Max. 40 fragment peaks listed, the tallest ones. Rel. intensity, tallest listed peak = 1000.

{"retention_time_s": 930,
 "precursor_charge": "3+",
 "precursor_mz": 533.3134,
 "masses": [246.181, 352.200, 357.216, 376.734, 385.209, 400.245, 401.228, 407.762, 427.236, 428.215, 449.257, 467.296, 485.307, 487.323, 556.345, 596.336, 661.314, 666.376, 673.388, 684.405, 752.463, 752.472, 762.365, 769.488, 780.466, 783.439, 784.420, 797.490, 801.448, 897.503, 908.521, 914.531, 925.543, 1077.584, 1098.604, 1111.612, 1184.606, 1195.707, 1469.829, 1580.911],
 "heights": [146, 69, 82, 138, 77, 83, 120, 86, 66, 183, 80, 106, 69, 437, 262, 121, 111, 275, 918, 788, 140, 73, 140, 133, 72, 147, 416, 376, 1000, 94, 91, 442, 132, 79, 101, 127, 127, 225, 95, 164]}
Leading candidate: KKVEAQLQE(cam)LQVK
ID confidence: 90%
Elemental formula: C70H124N20O22
Monoisotopic mass: 1596.9199 Da
Mass error: -1.0 ppm
Backbone bonds with an ion: 8 of 12
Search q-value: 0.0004
Marked peaks:
246.181 y2
357.216 y3-NH3
401.228 y6++
428.215 int(LQE(cam))
449.257 y7-NH3++
467.296 b4-H2O
485.307 b4
487.323 y4
556.345 b5
673.388 y5
684.405 b6
769.488 a7
780.466 b7-NH3
783.439 y6-H2O
784.420 y6-NH3
797.490 b7
801.448 y6
897.503 y7-NH3
908.521 b8-NH3
914.531 y7
925.543 b8
1111.612 b9
1469.829 y12

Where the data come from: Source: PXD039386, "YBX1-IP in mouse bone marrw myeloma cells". Material from Mus musculus was analysed. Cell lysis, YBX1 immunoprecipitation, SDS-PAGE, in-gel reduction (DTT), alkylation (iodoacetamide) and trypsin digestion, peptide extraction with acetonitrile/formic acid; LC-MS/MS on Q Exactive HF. Recorded for this sample: material: bone marrow myeloma cells; treatment: immunoprecipitation with anti-YBX1 antibody; extract: YBX1 immunoprecipitate, in-gel trypsin digest. enzyme=trypsin. The measurements used Q Exactive HF as the mass spectrometer and CID for fragmentation.